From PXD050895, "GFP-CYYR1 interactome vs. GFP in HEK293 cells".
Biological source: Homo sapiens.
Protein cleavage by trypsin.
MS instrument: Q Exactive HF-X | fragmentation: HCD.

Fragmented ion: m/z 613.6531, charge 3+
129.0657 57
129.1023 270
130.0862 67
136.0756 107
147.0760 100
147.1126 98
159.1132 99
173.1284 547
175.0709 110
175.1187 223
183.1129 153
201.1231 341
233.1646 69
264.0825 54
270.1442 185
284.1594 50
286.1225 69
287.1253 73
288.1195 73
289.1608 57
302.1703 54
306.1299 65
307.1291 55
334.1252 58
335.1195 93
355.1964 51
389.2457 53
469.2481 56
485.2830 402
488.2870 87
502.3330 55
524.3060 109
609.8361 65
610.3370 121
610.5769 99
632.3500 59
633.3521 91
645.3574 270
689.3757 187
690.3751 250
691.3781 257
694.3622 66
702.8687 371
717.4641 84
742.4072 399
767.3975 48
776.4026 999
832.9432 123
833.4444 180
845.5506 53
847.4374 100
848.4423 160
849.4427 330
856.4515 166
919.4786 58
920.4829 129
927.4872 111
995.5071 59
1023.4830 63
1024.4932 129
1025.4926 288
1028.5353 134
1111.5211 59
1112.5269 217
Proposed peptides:
  SSIFDADEEKSKLLTR (99%)
Modified residues: none; Error: -2.5 ppm; Explained intensity: 30%; Bonds covered: 10 of 15; Measured neutral mass: 1837.937 Da; Order not fixed by the main ion series: D7-E9, S11-K12, L14-T15
Interpreted peaks: 147.0760: a2; 175.0709: b2; 175.1187: y1; 270.1442: b3-H2O; 389.2457: y3; 502.3330: y4; 609.8361: y10++; 645.3574: y11++; 702.8687: y12++; 717.4641: y6; 767.3975: y13-H2O++; 776.4026: y13++; 832.9432: y14++; 833.4444: y14++ isotope; 845.5506: y7